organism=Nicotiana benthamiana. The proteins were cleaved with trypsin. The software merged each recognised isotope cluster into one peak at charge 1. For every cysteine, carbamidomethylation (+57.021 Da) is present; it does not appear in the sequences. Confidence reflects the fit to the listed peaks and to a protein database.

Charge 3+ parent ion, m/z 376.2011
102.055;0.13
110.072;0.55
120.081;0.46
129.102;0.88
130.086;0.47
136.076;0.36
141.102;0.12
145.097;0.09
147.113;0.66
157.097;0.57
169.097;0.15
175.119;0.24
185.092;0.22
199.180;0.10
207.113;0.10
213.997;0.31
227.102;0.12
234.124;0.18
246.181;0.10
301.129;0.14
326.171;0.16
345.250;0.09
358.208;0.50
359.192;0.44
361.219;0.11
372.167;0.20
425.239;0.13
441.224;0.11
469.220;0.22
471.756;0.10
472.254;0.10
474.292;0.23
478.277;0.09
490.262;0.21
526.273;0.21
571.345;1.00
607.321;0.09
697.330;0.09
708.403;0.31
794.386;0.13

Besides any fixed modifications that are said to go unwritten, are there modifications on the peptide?
No modification to report.

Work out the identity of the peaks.
y5 571.345
y1-H2O 129.102
y1 147.113
a2 157.097
Imm-H 110.072
y1-NH3 130.086
Imm-Y 136.076
y6 708.403
y4 474.292
int PAYH 469.220
b2 185.092
int AYH 372.167
int PEV 326.171
int PA 169.097
int YH 301.129
Imm-E 102.055
int PEVV 425.239
int PE 227.102
int PA-CO 141.102
y2 246.181
y8++ M+1 472.254
y8++ 471.756
y3 345.250

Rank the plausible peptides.
SPAYHPEVVK - 99%

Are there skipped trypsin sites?
No, none.